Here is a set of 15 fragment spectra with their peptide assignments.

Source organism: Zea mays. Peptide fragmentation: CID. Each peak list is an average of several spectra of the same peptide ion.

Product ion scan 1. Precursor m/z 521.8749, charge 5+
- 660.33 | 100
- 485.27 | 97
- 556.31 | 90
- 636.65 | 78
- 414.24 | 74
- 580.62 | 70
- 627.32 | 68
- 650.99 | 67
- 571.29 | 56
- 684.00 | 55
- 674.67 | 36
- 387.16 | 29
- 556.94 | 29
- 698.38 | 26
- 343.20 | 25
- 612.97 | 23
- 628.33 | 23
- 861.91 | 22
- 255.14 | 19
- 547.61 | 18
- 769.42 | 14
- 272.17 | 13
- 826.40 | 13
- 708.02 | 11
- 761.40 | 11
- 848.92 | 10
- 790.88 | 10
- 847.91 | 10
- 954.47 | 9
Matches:
1. RDDGPRPGQGPPRPGGAAPAAAAAAAPR [90%]
PTMs: none
Chemical formula: C109H177N41O34
Intensity explained: 72%
Stretches of unproven order: R1-D3, G4-A17, P27-R28
Peak assignments:
255.14,y2-NH3
272.17,y2
343.20,y3
387.16,b3
414.24,y4
485.27,y5
556.31,y6
556.94,b17(3+)
580.62,b18(3+)
612.97,b19(3+)
636.65,b20(3+)
660.33,b21(3+)
684.00,b22(3+)
698.38,y8
769.42,y9
790.88,b16-NH3(2+)
826.40,b17-NH3(2+)
861.91,b18-NH3(2+)
954.47,b20(2+)

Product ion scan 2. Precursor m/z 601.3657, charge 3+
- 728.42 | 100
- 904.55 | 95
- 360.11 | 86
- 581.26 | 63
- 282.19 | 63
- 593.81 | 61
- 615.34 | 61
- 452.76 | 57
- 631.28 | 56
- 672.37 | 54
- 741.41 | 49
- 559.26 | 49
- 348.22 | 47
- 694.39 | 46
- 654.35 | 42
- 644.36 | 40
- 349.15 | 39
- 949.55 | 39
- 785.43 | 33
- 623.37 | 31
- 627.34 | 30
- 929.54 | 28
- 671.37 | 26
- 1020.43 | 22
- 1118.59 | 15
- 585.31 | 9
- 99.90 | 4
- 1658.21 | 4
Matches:
1. QYLPLLGLPIALYSLK [90%]
PTMs: none
Chemical formula: C89H144N18O21
Intensity explained: 34%
Stretches of unproven order: Q1-L5, P9-I10, L12-K16
Peak assignments:
452.76,y8(2+)
615.34,b5
623.37,y5
694.39,y6
728.42,b6
785.43,b7
904.55,y8

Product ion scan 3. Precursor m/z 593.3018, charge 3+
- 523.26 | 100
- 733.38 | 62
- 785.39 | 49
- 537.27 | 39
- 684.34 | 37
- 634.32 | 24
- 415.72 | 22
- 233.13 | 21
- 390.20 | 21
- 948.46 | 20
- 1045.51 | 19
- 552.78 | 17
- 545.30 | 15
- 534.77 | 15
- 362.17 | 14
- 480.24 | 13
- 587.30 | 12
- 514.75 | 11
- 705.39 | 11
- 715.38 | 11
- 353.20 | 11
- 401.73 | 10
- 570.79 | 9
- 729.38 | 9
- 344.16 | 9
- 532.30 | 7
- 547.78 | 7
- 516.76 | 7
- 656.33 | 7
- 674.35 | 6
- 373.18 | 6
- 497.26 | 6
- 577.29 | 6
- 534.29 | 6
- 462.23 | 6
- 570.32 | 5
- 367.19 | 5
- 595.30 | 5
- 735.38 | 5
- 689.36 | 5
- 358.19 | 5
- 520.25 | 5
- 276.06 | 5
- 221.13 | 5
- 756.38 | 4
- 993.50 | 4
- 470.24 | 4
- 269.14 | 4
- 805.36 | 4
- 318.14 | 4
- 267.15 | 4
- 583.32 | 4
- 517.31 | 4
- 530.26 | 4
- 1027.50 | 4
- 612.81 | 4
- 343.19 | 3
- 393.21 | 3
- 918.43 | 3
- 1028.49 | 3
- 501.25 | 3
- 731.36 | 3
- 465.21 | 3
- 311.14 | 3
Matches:
1. STKYPGVPYTFFSQR [99%]
PTMs: none
Chemical formula: C84H120N20O23
Intensity explained: 70%
Source protein: Phospholipase D alpha 1 (PLD1, Q43270)
Stretches of unproven order: S1-K3, S13-R15
Peak assignments:
269.14,y4(2+)
318.14,int YPG
344.16,int PYT-H2O
358.19,b7-H2O(2+)
362.17,int PYT
367.19,b7(2+)
373.18,y3-NH3
390.20,y3
393.21,int TKY
415.72,b8(2+)
462.23,b4-H2O
480.24,b4
497.26,b9(2+)
520.25,y4-NH3
523.26,y8(2+)
537.27,y4
547.78,b10(2+)
577.29,b5
587.30,prec-H2O(3+)
634.32,b6
684.34,y5
705.39,a7
715.38,b7-H2O
731.36,y12(2+)
733.38,b7
785.39,y6
948.46,y7
993.50,b9
1027.50,y8-H2O
1028.49,y8-NH3
1045.51,y8

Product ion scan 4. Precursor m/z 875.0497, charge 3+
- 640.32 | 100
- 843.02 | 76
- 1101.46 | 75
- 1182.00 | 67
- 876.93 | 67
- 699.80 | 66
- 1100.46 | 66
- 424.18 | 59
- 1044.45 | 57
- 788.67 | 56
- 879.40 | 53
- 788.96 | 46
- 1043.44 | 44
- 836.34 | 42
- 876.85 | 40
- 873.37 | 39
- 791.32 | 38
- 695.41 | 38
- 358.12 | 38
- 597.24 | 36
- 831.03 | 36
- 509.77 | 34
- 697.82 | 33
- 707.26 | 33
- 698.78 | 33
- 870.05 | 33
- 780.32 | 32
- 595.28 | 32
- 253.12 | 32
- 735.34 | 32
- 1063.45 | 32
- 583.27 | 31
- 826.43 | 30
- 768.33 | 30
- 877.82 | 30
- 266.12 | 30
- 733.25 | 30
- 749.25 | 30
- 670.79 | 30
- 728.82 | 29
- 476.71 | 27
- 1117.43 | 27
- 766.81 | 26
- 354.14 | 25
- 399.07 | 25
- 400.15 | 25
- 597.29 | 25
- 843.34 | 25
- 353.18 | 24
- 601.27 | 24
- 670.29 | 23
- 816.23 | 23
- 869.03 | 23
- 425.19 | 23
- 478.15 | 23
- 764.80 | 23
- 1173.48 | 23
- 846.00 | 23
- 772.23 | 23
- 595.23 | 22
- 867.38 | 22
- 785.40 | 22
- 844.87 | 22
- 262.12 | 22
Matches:
1. PYYGGGGGGLGGAYGGGGSEYGHEGRPH [90%]
PTMs: none
Chemical formula: C114H155N35O38
Intensity explained: 27%
Stretches of unproven order: P1-Y2, G7-L10, G11-A13, G16-E20, Y21-H23, E24-R26, P27-H28
Peak assignments:
253.12,y2
424.18,b3
425.19,b3 13C
476.71,y8(2+)
595.23,b6
595.28,y5
670.29,y13(2+)
670.79,y13(2+) 13C
698.78,y14(2+)
780.32,y15(2+)
869.03,prec-H2O(3+)
879.40,b10
1043.44,y23(2+)
1063.45,y9-H2O
1100.46,y25(2+)
1173.48,y26-NH3(2+)
1182.00,y26(2+)

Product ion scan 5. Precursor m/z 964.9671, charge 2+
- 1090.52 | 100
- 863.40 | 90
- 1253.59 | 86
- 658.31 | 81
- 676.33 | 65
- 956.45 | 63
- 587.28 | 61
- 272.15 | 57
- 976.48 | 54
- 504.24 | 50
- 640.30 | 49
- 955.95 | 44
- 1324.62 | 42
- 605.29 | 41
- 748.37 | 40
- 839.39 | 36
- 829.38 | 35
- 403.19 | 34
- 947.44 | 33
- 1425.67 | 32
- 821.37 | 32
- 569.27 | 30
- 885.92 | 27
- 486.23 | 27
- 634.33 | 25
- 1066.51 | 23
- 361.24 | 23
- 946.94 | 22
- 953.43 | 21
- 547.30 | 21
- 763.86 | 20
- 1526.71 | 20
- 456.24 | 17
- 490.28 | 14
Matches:
1. SALMTTAYNLDNSGETIK [99%]
PTMs: none
Chemical formula: C81H133N21O31S
Intensity explained: 89%
Stretches of unproven order: S1-A2, T16-K18
Peak assignments:
272.15,b3
361.24,y3
403.19,b4
486.23,b5-H2O
490.28,y4
504.24,b5
547.30,y5
587.28,b6-H2O
605.29,b6
634.33,y6
658.31,b7-H2O
676.33,b7
748.37,y7
763.86,y14(2+)
821.37,b8-H2O
829.38,y15(2+)
839.39,b8
863.40,y8
885.92,y16(2+)
953.43,b9
955.95,prec-H2O(2+)
956.45,prec-NH3(2+)
976.48,y9
1066.51,b10
1090.52,y10
1253.59,y11
1324.62,y12
1425.67,y13
1526.71,y14

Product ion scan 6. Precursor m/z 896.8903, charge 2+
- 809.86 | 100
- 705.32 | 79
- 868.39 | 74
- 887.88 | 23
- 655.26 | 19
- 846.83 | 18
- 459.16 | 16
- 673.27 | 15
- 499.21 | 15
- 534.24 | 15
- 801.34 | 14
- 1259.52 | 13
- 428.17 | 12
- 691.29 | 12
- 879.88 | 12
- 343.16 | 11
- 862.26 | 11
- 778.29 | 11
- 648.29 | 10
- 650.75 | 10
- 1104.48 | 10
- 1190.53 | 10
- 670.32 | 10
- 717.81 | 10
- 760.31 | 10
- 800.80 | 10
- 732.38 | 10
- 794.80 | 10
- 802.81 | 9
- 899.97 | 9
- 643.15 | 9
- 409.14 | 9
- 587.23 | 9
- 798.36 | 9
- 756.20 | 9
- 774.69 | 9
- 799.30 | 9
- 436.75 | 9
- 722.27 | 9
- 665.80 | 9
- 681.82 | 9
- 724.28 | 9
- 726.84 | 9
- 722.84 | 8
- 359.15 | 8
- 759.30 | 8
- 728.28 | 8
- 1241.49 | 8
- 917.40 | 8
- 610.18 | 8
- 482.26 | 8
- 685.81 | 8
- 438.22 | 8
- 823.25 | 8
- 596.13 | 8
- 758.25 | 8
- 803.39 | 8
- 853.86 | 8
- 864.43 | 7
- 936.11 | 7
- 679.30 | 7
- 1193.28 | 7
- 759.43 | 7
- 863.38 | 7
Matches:
1. SSPSSASSSFYGGGGGGSTR [90%]
PTMs: none
Chemical formula: C72H109N23O31
Intensity explained: 51%
Stretches of unproven order: P3-S4, S5-S8, G15-R20
Peak assignments:
359.15,b4
428.17,b5-H2O
499.21,b6-H2O
534.24,y6
648.29,y8
665.80,y15-NH3(2+)
673.27,b8-H2O
691.29,b8
705.32,y9
717.81,y16(2+)
760.31,b9-H2O
778.29,b9
801.34,y18-NH3(2+)
809.86,y18(2+)
868.39,y10
887.88,prec-H2O(2+)
1241.49,b14-H2O
1259.52,b14

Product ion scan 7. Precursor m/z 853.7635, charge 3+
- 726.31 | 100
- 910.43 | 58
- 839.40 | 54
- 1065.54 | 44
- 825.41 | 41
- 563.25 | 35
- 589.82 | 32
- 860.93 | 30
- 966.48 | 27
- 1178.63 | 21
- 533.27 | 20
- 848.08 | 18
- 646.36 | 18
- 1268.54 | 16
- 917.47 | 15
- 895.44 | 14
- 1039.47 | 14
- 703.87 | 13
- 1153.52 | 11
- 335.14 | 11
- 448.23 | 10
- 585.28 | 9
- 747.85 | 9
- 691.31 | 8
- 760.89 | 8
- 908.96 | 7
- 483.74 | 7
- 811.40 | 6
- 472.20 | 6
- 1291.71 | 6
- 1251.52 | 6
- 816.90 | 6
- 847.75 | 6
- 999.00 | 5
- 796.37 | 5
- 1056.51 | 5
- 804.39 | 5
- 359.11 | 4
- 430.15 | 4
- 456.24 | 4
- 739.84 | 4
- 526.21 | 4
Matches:
1. SLLEHTDVAVLLDNEAIYDIC(cam)R [99%]
PTMs: carbamidomethylation on C21
Chemical formula: C111H179N29O38S
Intensity explained: 96%
Stretches of unproven order: S1-D7, C21-R22
Peak assignments:
335.14,y2
359.11,int DNE
430.15,int DNEA
448.23,y3
456.24,int LLDN
472.20,int LDNE
483.74,b9(2+)
533.27,b10(2+)
563.25,y4
589.82,b11(2+)
646.36,b12(2+)
691.31,y11(2+)
703.87,b13(2+)
726.31,y5
747.85,y12(2+)
760.89,b14(2+)
796.37,b7
816.90,b15-NH3(2+)
825.41,b15(2+)
839.40,y6
847.75,prec-H2O(3+)
848.08,prec-NH3(3+)
860.93,b16(2+)
895.44,b8
908.96,b17-NH3(2+)
910.43,y7
917.47,b17(2+)
966.48,b9
999.00,b18(2+)
1039.47,y8
1056.51,b19(2+)
1065.54,b10
1153.52,y9
1178.63,b11
1251.52,y10-NH3
1268.54,y10
1291.71,b12

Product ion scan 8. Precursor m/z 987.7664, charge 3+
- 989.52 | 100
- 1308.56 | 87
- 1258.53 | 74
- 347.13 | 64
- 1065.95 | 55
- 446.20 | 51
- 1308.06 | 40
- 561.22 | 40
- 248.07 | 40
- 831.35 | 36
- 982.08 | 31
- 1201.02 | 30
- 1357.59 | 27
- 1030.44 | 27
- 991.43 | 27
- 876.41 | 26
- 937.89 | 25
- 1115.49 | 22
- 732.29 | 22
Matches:
1. SC(cam)VVDGNVASVMC(cam)SYNQVN(deam)GKPTC(cam)ADK [90%]
PTMs: carbamidomethylation on C2, carbamidomethylation on C13, deamidation on N19 and carbamidomethylation on C24
Chemical formula: C119H193N35O45S4
Intensity explained: 85%
Stretches of unproven order: S1-C2, G6-N7, S10-V18, G20-K27
Peak assignments:
248.07,b2
347.13,b3
446.20,b4
561.22,b5
732.29,b7
831.35,b8
876.41,y8
982.08,prec-NH3(3+)
991.43,y9
1030.44,y18(2+)
1065.95,y19(2+)
1115.49,y20(2+)
1201.02,y22(2+)
1258.53,y23(2+)
1308.06,y24(2+)
1308.56,y24(2+) 13C
1357.59,y25(2+)

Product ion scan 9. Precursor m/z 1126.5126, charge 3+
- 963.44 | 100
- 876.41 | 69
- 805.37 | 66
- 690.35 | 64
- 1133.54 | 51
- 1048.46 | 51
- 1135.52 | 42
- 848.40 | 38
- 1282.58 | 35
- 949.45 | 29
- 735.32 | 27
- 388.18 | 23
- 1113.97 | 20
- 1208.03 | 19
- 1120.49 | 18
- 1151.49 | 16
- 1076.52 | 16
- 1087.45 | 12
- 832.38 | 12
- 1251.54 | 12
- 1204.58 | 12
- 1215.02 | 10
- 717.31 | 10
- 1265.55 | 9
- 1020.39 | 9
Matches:
1. SAQTPSYLTGEFPGDYGWDTAGLSADPEAFAR [90%]
PTMs: none
Chemical formula: C151H213N37O52
Intensity explained: 89%
Stretches of unproven order: S1-T4, P5-Y7, G10-E11, P13-Y16, G17-T20, P27-R32
Peak assignments:
388.18,b4
690.35,y6
717.31,b7-H2O
735.32,b7
805.37,y7
832.38,y16(2+)
848.40,b8
876.41,y8
949.45,b9
963.44,y9
1048.46,y20(2+)
1076.52,y10
1120.49,prec-H2O(3+)
1133.54,y11
1135.52,b11
1204.58,y12
1215.02,y23(2+)
1265.55,y24(2+)
1282.58,b12

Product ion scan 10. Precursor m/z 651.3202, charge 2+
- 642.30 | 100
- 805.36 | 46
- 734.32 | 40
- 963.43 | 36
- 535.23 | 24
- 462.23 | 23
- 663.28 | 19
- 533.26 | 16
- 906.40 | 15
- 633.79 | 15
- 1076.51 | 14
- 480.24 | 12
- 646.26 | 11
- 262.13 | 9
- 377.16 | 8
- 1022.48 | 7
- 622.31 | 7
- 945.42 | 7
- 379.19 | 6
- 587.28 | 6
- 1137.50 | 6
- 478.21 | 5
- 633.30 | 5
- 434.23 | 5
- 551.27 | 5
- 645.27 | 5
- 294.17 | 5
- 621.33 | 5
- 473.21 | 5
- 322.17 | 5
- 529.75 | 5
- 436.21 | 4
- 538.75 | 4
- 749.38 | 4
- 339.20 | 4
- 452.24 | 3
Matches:
1. QPIGTAAQGTDDK [99%]
PTMs: none
Chemical formula: C53H88N16O22
Intensity explained: 85%
Stretches of unproven order: D12-K13
Peak assignments:
262.13,y2
322.17,b3-NH3
339.20,b3
377.16,y3
379.19,b4-NH3
473.21,y10-H2O(2+)
478.21,y4
480.24,b5-NH3
529.75,y11-H2O(2+)
535.23,y5
538.75,y11(2+)
551.27,b6-NH3
587.28,y12(2+)
621.33,b7-H2O
622.31,b7-NH3
642.30,prec-H2O(2+)
645.27,y6-H2O
646.26,y6-NH3
663.28,y6
734.32,y7
749.38,b8-H2O
805.36,y8
906.40,y9
945.42,y10-H2O
963.43,y10
1022.48,b11-H2O
1076.51,y11
1137.50,b12-H2O

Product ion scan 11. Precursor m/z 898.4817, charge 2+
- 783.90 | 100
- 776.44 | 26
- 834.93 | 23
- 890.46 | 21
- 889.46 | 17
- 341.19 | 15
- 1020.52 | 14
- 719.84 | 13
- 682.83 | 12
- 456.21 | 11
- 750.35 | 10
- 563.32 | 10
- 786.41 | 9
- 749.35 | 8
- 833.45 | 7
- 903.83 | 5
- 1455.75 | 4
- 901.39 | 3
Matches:
1. TKPHVNVGTLGHVDHGK [90%]
PTMs: none
Chemical formula: C78H126N26O23
Intensity explained: 64%
Stretches of unproven order: T1-K2, P3-V5, N6-V7, T9-L10, G11-V13, H15-K17
Peak assignments:
341.19,y3
456.21,y4
563.32,b5
749.35,y7
776.44,b7
783.90,y15(2+)
833.45,b8
889.46,prec-H2O(2+)
1455.75,b14

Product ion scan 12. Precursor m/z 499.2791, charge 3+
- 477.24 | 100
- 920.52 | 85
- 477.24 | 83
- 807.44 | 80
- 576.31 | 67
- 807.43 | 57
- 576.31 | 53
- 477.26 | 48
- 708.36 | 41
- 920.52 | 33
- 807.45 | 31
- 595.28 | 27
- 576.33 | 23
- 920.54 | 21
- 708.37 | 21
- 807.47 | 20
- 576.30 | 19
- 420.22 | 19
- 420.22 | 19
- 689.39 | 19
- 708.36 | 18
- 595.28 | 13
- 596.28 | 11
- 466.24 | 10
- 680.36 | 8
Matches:
1. SQIHEIVLVGGSTR [99%]
PTMs: none
Chemical formula: C64H110N20O21
Intensity explained: 34%
Stretches of unproven order: S1-H4, G11-R14
Peak assignments:
420.22,y4
466.24,b4
477.24,y5
576.31,y6
595.28,b5
680.36,a6
689.39,y7
708.37,b6
807.43,b7
920.52,b8

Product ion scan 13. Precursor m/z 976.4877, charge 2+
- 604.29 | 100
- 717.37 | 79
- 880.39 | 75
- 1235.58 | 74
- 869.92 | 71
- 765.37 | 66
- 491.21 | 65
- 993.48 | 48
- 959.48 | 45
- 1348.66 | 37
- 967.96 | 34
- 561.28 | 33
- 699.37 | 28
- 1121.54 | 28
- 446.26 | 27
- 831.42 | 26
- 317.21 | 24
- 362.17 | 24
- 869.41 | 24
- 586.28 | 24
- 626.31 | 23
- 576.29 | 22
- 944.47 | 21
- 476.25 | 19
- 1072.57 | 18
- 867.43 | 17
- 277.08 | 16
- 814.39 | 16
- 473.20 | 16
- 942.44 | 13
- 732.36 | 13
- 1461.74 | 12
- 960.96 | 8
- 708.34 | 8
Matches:
1. TLM(ox)ELLNQLDGFDELGK [99%]
PTMs: oxidation on M3
Chemical formula: C85H138N20O30S
Intensity explained: 87%
Stretches of unproven order: T1-L2, L15-K17
Peak assignments:
277.08,int M(ox)E
317.21,y3
362.17,b3
446.26,y4
473.20,b4-H2O
491.21,b4
561.28,y5
576.29,a5
586.28,b5-H2O
604.29,b5
699.37,b6-H2O
708.34,y6
717.37,b6
765.37,y7
814.39,b7-NH3
831.42,b7
869.41,y15(2+)
880.39,y8
942.44,b8-NH3
944.47,prec-CH4SO(2+)
959.48,b8
967.96,prec-NH3(2+)
993.48,y9
1072.57,b9
1121.54,y10
1235.58,y11
1348.66,y12
1461.74,y13

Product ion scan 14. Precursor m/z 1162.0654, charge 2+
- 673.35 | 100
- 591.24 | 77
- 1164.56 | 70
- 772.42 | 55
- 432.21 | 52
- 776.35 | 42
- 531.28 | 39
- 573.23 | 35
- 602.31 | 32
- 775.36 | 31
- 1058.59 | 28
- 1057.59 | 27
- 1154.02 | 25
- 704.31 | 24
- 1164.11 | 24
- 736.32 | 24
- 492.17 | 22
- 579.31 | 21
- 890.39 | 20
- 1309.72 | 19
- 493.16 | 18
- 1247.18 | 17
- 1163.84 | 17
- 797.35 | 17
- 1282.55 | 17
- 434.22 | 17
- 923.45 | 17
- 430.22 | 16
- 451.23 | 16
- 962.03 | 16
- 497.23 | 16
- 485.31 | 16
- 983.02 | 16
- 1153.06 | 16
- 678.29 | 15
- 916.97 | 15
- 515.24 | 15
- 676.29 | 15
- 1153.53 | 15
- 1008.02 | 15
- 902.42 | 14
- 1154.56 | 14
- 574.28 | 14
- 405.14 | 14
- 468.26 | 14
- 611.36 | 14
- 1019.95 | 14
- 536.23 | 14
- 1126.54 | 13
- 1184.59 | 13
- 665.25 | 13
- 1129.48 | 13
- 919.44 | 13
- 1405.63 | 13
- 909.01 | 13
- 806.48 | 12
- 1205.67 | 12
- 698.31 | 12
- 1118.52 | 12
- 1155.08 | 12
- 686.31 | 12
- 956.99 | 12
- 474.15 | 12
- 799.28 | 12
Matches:
1. SASDMVLADDNFATIVAAVAEGR [99%]
PTMs: none
Chemical formula: C98H159N27O36S
Intensity explained: 46%
Stretches of unproven order: A2-M5, D10-F12, A13-I15, A20-R23
Peak assignments:
405.14,int ASDM
432.21,y4
474.15,b5-H2O
492.17,b5
531.28,y5
573.23,b6-H2O
591.24,b6
602.31,y6
673.35,y7
686.31,b7-H2O
704.31,b7
772.42,y8
775.36,b8
890.39,b9
1057.59,y11
1058.59,y11 13C
1118.52,y22(2+)
1153.06,prec-H2O(2+)
1153.53,prec-NH3(2+)
1154.02,prec-NH3(2+) 13C

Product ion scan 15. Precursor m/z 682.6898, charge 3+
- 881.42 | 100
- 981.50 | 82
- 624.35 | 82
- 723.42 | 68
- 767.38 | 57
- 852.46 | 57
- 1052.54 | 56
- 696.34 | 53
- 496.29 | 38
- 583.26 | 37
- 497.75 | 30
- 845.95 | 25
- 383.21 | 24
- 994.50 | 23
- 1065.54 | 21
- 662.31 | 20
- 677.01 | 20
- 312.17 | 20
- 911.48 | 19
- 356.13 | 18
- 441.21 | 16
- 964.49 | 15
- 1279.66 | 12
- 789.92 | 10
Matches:
1. SHMLNLANLAEEVQIAHR [99%]
PTMs: none
Chemical formula: C87H144N28O27S
Intensity explained: 97%
Stretches of unproven order: S1-H2, L4-N5, H17-R18
Peak assignments:
312.17,y2
356.13,b3
383.21,y3
441.21,b8(2+)
496.29,y4
497.75,b9(2+)
583.26,b5
624.35,y5
662.31,b12(2+)
677.01,prec-NH3(3+)
696.34,b6
723.42,y6
767.38,b7
845.95,y15(2+)
852.46,y7
881.42,b8
911.48,y16(2+)
981.50,y8
994.50,b9
1052.54,y9
1065.54,b10
1279.66,y11